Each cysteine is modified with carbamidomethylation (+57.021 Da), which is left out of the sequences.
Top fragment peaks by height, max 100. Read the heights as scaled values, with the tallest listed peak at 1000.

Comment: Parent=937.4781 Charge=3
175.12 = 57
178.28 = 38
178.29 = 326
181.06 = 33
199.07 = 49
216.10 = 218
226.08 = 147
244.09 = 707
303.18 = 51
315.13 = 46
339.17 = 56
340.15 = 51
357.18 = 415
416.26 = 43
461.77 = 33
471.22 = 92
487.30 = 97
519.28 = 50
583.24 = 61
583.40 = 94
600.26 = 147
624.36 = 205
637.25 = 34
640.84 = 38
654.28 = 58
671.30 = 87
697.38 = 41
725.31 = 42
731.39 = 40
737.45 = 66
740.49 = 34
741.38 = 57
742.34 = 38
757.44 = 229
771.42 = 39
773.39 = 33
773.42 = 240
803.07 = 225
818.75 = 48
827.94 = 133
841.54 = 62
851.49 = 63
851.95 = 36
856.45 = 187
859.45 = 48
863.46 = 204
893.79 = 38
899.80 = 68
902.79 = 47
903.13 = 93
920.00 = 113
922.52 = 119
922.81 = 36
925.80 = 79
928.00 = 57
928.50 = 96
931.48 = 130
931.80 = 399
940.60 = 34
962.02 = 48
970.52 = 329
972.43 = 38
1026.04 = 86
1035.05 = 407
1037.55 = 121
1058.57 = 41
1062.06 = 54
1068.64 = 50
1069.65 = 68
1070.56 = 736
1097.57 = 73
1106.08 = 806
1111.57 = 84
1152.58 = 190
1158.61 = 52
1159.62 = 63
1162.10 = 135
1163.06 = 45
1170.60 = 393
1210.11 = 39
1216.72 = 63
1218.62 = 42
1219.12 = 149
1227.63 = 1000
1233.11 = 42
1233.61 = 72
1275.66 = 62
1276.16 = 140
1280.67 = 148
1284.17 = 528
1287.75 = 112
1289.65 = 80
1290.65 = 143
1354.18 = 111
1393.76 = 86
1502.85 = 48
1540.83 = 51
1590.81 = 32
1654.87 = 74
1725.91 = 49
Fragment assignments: {"175.12": "y1", "303.18": "y2", "416.26": "y3", "487.30": "y4", "624.36": "y5", "737.45": "y6", "851.49": "y7", "922.52": "y8", "461.77": "y8++", "1037.55": "y9", "519.28": "y9++", "1152.58": "y10", "1280.67": "y11", "640.84": "y11++", "1393.76": "y12", "697.38": "y12++", "1540.83": "y13", "1654.87": "y14", "827.94": "y14++", "1725.91": "y15", "863.46": "y15++", "920.00": "y16++", "970.52": "y17++", "1035.05": "y18++", "1070.56": "y19++", "1106.08": "y20++", "1170.60": "y21++", "1227.63": "y22++", "818.75": "y22+++", "1284.17": "y23++", "856.45": "y23+++", "244.09": "b2", "357.18": "b3", "471.22": "b4", "600.26": "b5", "671.30": "b6", "742.34": "b7", "972.43": "b9", "962.02": "y17-NH3++", "1026.04": "y18-H2O++", "1062.06": "y19-NH3++", "1097.57": "y20-NH3++", "1162.10": "y21-NH3++", "1218.62": "y22-H2O++", "1219.12": "y22-NH3++", "1275.66": "y23-NH3++", "226.08": "b2-H2O", "339.17": "b3-H2O", "340.15": "b3-NH3", "583.24": "b5-NH3", "654.28": "b6-NH3", "725.31": "b7-NH3", "216.10": "a2", "931.48": "precursor-H2O+++", "931.80": "precursor-NH3+++", "315.13": "internal NEA", "1276.16": "y23-NH3++ isotope"}
Top candidate: NELNEAAETLANFLKDDANIHAIQR (confidence 99%)
PTMs: none | Elemental formula: C120H192N36O42 | Calculated monoisotopic mass: 2809.3995 Da | Precursor error: +4.6 ppm | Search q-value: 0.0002 | Protein match: Phosphoheptose isomerase (gmhA, P63225) | Neutral mass: 2809.412 Da | Residues the ladder does not order: N1-E2

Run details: The biological source of the sample is Escherichia coli. Experimental condition: fraction: peptide SEC fraction 8. Proteolysis: trypsin. MS/MS on Orbitrap Fusion Lumos, fragmentation by HCD.